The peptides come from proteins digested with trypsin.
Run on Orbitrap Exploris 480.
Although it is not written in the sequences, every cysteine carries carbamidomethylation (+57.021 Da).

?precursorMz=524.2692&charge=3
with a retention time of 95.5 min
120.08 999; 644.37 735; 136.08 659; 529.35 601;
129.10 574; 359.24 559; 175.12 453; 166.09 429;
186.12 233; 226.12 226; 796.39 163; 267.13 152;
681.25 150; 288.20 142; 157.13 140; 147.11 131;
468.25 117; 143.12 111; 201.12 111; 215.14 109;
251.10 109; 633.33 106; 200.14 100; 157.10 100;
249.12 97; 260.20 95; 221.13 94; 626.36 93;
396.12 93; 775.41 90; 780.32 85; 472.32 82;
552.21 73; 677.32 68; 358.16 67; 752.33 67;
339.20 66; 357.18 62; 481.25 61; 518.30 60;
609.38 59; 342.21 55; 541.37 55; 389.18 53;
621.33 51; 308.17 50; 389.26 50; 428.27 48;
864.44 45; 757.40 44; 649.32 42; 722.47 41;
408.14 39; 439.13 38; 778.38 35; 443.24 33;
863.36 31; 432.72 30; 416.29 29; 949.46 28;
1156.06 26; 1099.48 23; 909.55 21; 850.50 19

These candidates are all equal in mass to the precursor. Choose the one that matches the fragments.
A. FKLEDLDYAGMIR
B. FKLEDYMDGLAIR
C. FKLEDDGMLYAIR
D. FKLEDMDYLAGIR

Select B (FKLEDYMDGLAIR). For the b and y ions, the match counts are 5 for A, 12 for B, 6 for C and 6 for D.

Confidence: 98%
Assignments:
120.08,immonium F
644.37,y6+
136.08,immonium Y
529.35,y5+
359.24,y3+
175.12,y1+
186.12,b3-H2O++
796.39,b6+
288.20,y2+
633.33,b5+
626.36,y6-H2O+
775.41,y7+
472.32,y4+
358.16,internal LED
357.18,internal DGLA
518.30,b4+
342.21,y3-NH3+
389.26,b3+
757.40,y7-H2O+
408.14,internal EDY
778.38,b6-H2O+
1099.48,b9+